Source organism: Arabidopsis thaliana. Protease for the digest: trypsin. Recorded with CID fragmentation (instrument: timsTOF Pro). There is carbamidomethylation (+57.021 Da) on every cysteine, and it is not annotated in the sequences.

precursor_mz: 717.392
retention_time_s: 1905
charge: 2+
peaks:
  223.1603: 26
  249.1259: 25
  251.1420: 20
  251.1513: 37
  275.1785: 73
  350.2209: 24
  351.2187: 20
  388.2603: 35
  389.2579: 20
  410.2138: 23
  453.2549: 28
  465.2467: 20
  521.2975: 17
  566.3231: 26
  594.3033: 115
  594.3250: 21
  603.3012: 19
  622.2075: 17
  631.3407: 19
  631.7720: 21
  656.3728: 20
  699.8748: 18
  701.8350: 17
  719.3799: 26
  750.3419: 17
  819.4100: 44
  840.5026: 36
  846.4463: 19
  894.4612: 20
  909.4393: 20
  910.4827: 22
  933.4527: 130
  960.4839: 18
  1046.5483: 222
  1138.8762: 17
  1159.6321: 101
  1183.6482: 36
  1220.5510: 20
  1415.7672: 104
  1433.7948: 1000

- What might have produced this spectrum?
  HLVDEPQNLIKQ
Match probability: 0.99
Next best: none close

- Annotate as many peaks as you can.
  1433.79 = prec, 1046.55 = b9, 933.45 = b8, 594.30 = b5, 1159.63 = b10, 275.18 = y2, 819.41 = b7, 251.15 = b2, 840.50 = y7, 1183.65 = y10, 388.26 = y3, 223.16 = a2, 350.22 = b3, 410.21 = b7^2+, 465.25 = b4

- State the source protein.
  Albumin (ALB, P02769, Bos taurus), residues 402 to 413.